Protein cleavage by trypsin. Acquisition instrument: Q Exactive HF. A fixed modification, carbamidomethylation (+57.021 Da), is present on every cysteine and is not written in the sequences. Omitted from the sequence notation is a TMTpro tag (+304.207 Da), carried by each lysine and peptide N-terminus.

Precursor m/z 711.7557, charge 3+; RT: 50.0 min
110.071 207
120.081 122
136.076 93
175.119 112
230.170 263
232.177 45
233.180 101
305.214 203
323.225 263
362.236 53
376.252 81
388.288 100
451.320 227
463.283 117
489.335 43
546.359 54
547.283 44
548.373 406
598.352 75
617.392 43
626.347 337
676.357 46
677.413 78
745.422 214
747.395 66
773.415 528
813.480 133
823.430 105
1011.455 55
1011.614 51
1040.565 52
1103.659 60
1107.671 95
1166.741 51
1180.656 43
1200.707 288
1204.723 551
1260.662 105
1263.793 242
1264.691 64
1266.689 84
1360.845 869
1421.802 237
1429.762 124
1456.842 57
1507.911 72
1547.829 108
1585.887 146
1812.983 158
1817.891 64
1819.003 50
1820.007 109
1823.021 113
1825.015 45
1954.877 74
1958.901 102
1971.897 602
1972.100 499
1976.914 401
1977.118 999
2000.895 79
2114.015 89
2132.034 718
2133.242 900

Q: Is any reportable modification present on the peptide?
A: No reportable modification.

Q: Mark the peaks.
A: 120.081 Imm-F | 136.076 Imm-Y | 305.214 cleaved tag | 362.236 b1 | 451.320 y1 | 463.283 b2 | 546.359 y4-H2O^2 | 548.373 y2 | 598.352 a3 | 626.347 b3 | 677.413 y3 | 745.422 a4 | 773.415 b4 | 813.480 internal PPGKE | 1166.741 y5 | 1263.793 y6 | 1360.845 y7 | 1456.842 b8 | 1507.911 y8 | 1585.887 b9 | 2133.242 p

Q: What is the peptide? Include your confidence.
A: GTYFPPGKEPK, very strong

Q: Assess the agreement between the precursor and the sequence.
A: Theoretical m/z = 711.7557, thus error = +0.1 ppm.

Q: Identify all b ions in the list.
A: b1, b2, b3, b4, b8 and b9.

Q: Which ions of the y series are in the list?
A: y1, y2, y3, y5, y6, y7 and y8.

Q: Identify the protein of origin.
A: Probable ATP-dependent RNA helicase DDX46 (Ddx46, Q62780), residues 971 to 981.